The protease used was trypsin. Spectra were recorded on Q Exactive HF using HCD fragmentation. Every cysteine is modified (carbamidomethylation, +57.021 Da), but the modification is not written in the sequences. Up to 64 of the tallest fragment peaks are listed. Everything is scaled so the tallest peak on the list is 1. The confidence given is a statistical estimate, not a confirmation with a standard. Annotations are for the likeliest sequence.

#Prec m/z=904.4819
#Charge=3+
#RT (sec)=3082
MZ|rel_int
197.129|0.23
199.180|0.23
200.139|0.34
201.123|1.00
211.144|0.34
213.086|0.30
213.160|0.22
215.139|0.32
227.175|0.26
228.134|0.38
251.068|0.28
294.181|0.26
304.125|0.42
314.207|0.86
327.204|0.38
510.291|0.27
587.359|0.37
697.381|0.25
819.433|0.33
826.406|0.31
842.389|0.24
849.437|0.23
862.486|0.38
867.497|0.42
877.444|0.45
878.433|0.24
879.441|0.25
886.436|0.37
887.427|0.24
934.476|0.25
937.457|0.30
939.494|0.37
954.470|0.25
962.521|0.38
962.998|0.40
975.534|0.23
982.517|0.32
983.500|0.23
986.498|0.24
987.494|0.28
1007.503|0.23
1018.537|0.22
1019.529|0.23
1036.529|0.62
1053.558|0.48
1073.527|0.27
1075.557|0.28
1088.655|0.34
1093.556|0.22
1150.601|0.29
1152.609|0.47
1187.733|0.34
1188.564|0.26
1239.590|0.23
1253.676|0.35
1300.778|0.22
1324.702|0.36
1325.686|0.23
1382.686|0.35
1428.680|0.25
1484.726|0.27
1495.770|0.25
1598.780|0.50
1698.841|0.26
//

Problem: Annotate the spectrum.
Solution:
697.381,y6
867.497,y8
982.517,y9
1053.558,y10
1152.609,y11
1253.676,y12
1324.702,y13
1484.726,y14
1598.780,y15
849.437,y16²⁺
934.476,y18²⁺
962.998,y19²⁺
1036.529,y20²⁺
201.123,b2
314.207,b3
954.470,y19-NH3²⁺
510.291,b5-NH3
228.134,GGI internal
327.204,LVN internal

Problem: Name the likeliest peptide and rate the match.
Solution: SILVNIFGGIVNCATVADGITSAYKK
Match confidence: very strong, 99%

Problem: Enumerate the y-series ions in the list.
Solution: y6, y8, y9, y10, y11, y12, y13, y14, y15, y16, y18, y19 and y20.

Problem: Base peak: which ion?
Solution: m/z 201.123 is b2: the first 2 residues (SI), charge 1+.

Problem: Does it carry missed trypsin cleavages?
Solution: It contains 1, located after K25.